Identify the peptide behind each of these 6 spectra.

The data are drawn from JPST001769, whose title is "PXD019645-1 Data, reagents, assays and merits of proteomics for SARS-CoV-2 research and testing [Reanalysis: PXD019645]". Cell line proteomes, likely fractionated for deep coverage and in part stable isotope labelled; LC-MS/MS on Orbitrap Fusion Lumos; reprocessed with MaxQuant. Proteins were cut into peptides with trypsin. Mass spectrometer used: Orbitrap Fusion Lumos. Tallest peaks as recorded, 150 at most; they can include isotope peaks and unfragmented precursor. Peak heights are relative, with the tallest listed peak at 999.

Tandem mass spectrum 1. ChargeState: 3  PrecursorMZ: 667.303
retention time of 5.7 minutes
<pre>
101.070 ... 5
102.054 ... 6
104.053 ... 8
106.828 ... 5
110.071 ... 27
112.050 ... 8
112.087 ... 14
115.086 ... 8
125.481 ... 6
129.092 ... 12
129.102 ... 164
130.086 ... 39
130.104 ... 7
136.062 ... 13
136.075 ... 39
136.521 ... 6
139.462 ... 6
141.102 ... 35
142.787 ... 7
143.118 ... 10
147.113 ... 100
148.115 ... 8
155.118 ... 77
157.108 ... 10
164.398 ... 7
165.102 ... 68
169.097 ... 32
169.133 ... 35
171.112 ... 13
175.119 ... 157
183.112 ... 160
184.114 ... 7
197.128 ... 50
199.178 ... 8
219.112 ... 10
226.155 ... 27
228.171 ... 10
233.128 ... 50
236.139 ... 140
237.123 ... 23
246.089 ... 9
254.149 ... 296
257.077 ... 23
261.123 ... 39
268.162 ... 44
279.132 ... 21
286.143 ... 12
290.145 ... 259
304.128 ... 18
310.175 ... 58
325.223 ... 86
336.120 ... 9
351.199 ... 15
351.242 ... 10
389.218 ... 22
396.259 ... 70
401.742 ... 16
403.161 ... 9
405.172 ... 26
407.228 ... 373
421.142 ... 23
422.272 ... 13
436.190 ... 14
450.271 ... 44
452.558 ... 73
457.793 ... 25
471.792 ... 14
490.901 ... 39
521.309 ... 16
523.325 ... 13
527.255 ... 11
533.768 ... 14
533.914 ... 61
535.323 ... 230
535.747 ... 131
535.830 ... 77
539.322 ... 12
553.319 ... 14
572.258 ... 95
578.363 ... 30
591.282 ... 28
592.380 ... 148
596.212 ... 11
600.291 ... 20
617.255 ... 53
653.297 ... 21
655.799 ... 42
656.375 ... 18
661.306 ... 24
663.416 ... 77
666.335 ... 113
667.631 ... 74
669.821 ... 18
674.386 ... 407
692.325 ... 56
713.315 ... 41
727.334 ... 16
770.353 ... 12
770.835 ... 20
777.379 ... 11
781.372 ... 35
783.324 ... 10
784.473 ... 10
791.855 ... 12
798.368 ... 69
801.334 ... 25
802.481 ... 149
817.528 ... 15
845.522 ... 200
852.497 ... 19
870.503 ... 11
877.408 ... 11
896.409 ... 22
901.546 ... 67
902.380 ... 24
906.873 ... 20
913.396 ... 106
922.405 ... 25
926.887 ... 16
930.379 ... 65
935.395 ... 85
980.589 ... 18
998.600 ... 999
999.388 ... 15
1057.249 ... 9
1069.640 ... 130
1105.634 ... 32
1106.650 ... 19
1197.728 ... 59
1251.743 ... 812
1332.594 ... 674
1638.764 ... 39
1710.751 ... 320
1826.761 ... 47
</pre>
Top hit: LGDDEDREPSLRPDDDR (99%)
Elemental formula: C79H126N26O35
Annotation:
175.119 → y1
290.145 → y2
405.172 → y3
617.255 → y5
600.291 → y10^2
572.258 → y14^3
171.112 → b2
286.143 → b3
801.334 → b7
930.379 → b8
692.325 → b12^2
798.368 → b14^2
1710.751 → b15
913.396 → b16^2
157.108 → y1-H2O
527.255 → y9-NH3^2
591.282 → y10-H2O^2
669.821 → y11-NH3^2
727.334 → y12-NH3^2
791.855 → y13-NH3^2
906.873 → y15-NH3^2
935.395 → y16-NH3^2
783.324 → b7-H2O
143.118 → a2
902.380 → a8
661.306 → precursor-H2O^3
102.054 → imm(E)
112.087 → imm(R-NH3)

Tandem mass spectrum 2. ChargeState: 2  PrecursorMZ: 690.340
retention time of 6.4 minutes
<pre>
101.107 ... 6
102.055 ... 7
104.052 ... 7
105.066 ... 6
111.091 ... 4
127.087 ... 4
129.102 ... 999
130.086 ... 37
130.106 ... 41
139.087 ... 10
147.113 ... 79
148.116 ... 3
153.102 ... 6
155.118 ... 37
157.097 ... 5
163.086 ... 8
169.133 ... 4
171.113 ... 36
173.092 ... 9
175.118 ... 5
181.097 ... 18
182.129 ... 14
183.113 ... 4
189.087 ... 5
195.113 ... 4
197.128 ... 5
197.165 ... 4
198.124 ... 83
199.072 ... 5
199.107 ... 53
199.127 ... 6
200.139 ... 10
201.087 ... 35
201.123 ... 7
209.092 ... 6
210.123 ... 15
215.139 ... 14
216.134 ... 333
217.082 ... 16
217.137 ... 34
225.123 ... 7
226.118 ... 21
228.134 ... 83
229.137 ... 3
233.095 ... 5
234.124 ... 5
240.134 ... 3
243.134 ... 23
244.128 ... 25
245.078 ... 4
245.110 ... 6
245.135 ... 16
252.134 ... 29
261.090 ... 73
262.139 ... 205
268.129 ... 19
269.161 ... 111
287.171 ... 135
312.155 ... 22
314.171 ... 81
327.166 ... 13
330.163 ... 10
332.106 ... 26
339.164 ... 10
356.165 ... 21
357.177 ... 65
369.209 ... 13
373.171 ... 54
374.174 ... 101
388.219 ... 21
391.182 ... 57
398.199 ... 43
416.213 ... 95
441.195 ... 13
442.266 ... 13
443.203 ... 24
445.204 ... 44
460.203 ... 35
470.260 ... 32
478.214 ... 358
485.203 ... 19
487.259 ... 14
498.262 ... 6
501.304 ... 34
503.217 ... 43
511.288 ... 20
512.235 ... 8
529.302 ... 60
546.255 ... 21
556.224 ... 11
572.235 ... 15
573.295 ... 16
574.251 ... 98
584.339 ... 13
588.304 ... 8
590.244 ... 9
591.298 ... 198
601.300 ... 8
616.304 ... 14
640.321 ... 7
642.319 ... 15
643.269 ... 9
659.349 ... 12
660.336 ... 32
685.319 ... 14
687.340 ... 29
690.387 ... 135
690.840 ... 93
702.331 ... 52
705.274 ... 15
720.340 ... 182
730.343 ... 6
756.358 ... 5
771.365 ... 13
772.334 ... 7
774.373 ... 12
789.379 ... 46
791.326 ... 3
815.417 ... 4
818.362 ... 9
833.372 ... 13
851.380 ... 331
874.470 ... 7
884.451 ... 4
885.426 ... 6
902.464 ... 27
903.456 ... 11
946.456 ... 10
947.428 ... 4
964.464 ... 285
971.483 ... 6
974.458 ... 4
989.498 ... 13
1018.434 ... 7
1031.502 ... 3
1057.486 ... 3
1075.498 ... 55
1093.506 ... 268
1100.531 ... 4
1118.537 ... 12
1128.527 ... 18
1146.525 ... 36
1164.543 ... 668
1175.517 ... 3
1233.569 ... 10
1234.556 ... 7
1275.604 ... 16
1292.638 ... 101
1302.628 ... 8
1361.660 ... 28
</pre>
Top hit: SKAELMEISEDK (99%)
Elemental formula: C57H98N14O23S
Annotation:
147.113 → y1
262.139 → y2
391.182 → y3
478.214 → y4
591.298 → y5
720.340 → y6
851.380 → y7
964.464 → y8
1093.506 → y9
1164.543 → y10
1292.638 → y11
216.134 → b2
287.171 → b3
416.213 → b4
529.302 → b5
660.336 → b6
789.379 → b7
902.464 → b8
989.498 → b9
1118.537 → b10
1233.569 → b11
129.102 → y1-H2O
130.086 → y1-NH3
244.128 → y2-H2O
245.110 → y2-NH3
373.171 → y3-H2O
460.203 → y4-H2O
702.331 → y6-H2O
833.372 → y7-H2O
946.456 → y8-H2O
1075.498 → y9-H2O
1146.525 → y10-H2O
1275.604 → y11-NH3
198.124 → b2-H2O
199.107 → b2-NH3
269.161 → b3-H2O
398.199 → b4-H2O
511.288 → b5-H2O
771.365 → b7-H2O
884.451 → b8-H2O
971.483 → b9-H2O
1100.531 → b10-H2O
388.219 → a4
501.304 → a5
874.470 → a8
173.092 → int AE-CO
183.113 → int IS-H2O
189.087 → int SE-CO
199.072 → int SE-H2O
200.139 → int KA
201.087 → int AE
201.123 → int IS
215.139 → int EL-CO
217.082 → int SE
225.123 → int EL-H2O
233.095 → int ME-CO
243.134 → int EL
245.078 → int ED
261.090 → int ME
312.155 → int EIS-H2O
314.171 → int AEL
330.163 → int EIS
332.106 → int SED
356.165 → int ELM-H2O
374.174 → int ELM
442.266 → int KAEL
487.259 → int LMEI
503.217 → int ELME
101.107 → imm(K)
102.055 → imm(E)
104.052 → imm(M)
130.106 → y1-H2O M+1
148.116 → y1 M+1
199.127 → b2-H2O M+1
217.137 → b2 M+1

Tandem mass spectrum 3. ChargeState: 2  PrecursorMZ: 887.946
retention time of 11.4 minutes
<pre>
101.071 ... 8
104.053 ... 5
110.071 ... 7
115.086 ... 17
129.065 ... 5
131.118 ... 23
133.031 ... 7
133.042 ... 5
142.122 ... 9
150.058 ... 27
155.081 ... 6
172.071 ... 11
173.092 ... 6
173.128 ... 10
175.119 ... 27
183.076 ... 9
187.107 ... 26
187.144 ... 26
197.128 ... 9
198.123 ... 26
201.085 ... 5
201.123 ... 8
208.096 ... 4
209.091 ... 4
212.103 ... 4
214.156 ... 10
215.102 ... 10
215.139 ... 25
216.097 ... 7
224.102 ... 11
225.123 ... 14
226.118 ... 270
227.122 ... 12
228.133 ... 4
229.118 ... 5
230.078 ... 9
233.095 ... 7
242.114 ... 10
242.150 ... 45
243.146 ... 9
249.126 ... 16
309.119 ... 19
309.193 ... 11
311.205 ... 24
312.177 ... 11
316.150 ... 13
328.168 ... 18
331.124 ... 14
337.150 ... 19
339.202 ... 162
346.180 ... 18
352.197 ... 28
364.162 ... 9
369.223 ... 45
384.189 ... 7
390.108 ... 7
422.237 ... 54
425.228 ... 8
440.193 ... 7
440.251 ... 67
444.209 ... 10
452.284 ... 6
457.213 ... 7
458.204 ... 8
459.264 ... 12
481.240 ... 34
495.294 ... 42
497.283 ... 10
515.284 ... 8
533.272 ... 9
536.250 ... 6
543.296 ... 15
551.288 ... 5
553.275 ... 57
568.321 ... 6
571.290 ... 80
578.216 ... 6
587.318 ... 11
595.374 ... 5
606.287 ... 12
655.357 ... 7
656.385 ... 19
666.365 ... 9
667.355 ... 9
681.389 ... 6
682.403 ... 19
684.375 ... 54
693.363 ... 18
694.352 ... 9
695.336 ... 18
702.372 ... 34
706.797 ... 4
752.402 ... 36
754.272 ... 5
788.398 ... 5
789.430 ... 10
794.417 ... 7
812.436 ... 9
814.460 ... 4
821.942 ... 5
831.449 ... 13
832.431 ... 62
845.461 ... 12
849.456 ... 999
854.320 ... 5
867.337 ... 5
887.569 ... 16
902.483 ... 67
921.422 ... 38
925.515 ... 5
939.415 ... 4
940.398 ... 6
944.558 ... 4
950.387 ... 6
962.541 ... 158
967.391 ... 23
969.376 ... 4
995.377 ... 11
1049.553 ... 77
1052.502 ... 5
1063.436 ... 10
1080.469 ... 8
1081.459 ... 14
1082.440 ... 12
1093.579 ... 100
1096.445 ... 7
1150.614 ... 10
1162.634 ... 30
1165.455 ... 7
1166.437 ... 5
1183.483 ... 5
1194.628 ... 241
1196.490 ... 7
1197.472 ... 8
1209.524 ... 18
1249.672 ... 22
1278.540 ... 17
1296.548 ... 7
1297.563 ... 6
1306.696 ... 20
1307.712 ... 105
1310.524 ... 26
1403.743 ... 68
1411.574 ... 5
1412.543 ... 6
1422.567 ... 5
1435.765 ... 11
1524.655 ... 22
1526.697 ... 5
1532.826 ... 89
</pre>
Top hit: EAGNPGSLFGYSVALHR (90%)
Elemental formula: C79H119N23O24
Annotation:
175.119 → y1
312.177 → y2
595.374 → y5
682.403 → y6
845.461 → y7
902.483 → y8
1049.553 → y9
1162.634 → y10
1249.672 → y11
1306.696 → y12
1403.743 → y13
702.372 → y13^2
201.085 → b2
693.363 → y13-H2O^2
183.076 → b2-H2O
173.092 → a2
110.071 → imm(H)

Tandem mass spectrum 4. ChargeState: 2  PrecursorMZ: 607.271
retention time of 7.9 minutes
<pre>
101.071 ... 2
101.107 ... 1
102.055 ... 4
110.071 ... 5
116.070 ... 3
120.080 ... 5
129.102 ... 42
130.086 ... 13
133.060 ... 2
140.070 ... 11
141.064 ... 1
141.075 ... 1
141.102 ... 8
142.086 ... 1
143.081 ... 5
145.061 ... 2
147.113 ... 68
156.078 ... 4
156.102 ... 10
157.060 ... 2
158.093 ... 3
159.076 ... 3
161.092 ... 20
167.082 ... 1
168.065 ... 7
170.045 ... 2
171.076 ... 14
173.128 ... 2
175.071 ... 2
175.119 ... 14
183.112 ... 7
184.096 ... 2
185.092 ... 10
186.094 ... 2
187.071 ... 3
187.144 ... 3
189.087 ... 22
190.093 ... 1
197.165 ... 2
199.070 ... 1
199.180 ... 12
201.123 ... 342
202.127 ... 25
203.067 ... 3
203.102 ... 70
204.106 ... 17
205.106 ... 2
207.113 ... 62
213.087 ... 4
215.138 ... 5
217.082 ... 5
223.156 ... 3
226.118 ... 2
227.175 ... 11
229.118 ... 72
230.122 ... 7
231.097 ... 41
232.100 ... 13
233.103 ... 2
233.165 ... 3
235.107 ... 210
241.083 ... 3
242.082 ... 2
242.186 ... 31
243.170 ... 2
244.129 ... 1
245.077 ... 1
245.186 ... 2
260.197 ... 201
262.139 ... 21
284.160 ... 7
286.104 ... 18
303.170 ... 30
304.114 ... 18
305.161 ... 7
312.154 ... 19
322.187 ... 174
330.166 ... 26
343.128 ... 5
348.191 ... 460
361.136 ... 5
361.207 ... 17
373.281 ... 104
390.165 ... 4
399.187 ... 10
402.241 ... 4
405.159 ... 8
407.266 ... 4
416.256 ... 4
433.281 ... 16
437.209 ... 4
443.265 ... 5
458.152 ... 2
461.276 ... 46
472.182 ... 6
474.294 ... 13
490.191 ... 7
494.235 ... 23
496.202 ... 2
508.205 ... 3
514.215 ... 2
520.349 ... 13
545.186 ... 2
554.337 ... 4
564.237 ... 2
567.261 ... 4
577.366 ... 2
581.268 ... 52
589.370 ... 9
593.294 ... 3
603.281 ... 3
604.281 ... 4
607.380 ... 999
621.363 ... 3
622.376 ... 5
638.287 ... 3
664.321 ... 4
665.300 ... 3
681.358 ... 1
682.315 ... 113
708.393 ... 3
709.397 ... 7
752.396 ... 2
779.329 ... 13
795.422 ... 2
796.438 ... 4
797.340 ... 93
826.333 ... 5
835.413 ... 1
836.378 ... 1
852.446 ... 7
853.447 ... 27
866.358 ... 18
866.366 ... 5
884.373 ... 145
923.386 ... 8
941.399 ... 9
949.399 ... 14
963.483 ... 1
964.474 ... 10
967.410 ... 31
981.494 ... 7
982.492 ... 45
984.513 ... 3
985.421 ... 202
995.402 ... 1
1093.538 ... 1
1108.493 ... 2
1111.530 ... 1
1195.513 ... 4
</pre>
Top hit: DITSDTSGDFR (99%)
Elemental formula: C49H76N14O22
Annotation:
175.119 → y1
322.187 → y2
437.209 → y3
494.235 → y4
581.268 → y5
682.315 → y6
797.340 → y7
884.373 → y8
985.421 → y9
229.118 → b2
330.166 → b3
158.093 → y1-NH3
305.161 → y2-NH3
564.237 → y5-NH3
779.329 → y7-H2O
390.165 → y7-H2O^2
866.366 → y8-H2O
967.410 → y9-H2O
312.154 → b3-H2O
399.187 → b4-H2O
514.215 → b5-H2O
201.123 → a2
145.061 → int SG
161.092 → int TS-CO
171.076 → int TS-H2O
175.071 → int SD-CO
187.144 → int IT-CO
189.087 → int TS
199.070 → int DT-H2O
203.067 → int SD
215.138 → int IT
217.082 → int DT
286.104 → int TSD-H2O
304.114 → int TSD
361.136 → int DTSG
405.159 → int TSDT
120.080 → imm(F)
202.127 → a2 M+1
230.122 → b2 M+1
Apparently also in the isolation window: TEEGSSFLVDK/2 at m/z 606.29, with y1 147.113, b2 231.097, y2 262.139, y3 361.207, y4 474.294, y5 621.363, y6 708.393, y7 795.422, y8 852.446, y9 981.494

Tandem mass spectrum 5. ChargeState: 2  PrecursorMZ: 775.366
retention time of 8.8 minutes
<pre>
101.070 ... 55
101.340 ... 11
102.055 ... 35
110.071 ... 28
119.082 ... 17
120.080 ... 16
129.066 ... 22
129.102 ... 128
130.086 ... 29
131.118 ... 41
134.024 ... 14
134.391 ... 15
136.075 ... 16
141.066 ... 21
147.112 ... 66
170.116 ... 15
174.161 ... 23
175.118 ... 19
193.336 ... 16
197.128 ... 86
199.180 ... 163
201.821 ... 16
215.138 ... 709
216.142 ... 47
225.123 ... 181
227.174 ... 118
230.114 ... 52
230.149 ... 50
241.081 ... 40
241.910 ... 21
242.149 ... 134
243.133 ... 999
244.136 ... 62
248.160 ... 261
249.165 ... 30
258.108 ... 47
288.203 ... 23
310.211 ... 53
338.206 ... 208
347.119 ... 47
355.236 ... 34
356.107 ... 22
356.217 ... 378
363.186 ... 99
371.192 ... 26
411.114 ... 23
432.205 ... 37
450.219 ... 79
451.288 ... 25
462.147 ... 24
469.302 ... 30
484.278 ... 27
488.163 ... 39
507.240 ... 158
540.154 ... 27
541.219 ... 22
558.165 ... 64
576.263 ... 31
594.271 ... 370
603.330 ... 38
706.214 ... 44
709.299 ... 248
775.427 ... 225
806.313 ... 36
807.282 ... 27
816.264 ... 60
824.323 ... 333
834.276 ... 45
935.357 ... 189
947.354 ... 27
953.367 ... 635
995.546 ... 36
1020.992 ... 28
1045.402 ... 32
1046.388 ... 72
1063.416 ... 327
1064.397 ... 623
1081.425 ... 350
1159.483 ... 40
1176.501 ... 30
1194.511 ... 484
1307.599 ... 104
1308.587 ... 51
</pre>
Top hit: ELLLQEDDSGSDTK (99%)
Elemental formula: C63H104N16O29
Annotation:
147.112 → y1
248.160 → y2
363.186 → y3
450.219 → y4
507.240 → y5
594.271 → y6
709.299 → y7
824.323 → y8
953.367 → y9
1081.425 → y10
541.219 → y10^2
1194.511 → y11
1307.599 → y12
243.133 → b2
356.217 → b3
469.302 → b4
129.102 → y1-H2O
130.086 → y1-NH3
230.149 → y2-H2O
432.205 → y4-H2O
576.263 → y6-H2O
806.313 → y8-H2O
935.357 → y9-H2O
1063.416 → y10-H2O
1064.397 → y10-NH3
1176.501 → y11-H2O
225.123 → b2-H2O
338.206 → b3-H2O
451.288 → b4-H2O
102.055 → a1
215.138 → a2
199.180 → int LL-CO
227.174 → int LL
230.114 → int QE-CO
242.149 → int LQ
258.108 → int QE
347.119 → int DSGS
355.236 → int LLQ
371.192 → int LQE
484.278 → int LLQE
488.163 → int QEDD
101.070 → imm(Q)
216.142 → a2 M+1
244.136 → b2 M+1
249.165 → y2 M+1

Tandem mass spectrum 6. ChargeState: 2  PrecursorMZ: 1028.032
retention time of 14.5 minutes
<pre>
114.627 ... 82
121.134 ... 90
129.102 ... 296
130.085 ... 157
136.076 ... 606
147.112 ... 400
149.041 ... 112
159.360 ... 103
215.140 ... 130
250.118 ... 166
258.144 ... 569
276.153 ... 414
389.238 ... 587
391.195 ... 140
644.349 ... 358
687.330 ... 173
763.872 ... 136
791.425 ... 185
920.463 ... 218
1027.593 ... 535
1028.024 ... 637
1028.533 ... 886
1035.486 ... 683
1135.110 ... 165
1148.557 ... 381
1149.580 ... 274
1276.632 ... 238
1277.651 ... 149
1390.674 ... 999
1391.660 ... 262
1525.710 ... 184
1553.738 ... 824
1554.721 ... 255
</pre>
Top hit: YRGPGIFEDLQNYILEK (99%)
Elemental formula: C95H143N23O28
Annotation:
147.112 → y1
276.153 → y2
389.238 → y3
644.349 → b6
791.425 → b7
920.463 → b8
1035.486 → b9
1148.557 → b10
1276.632 → b11
1390.674 → b12
1553.738 → b13
129.102 → y1-H2O
130.085 → y1-NH3
258.144 → y2-H2O
687.330 → b12-NH3^2
1028.024 → precursor^2
391.195 → int NYI
136.076 → imm(Y)
1028.533 → precursor^2 M+1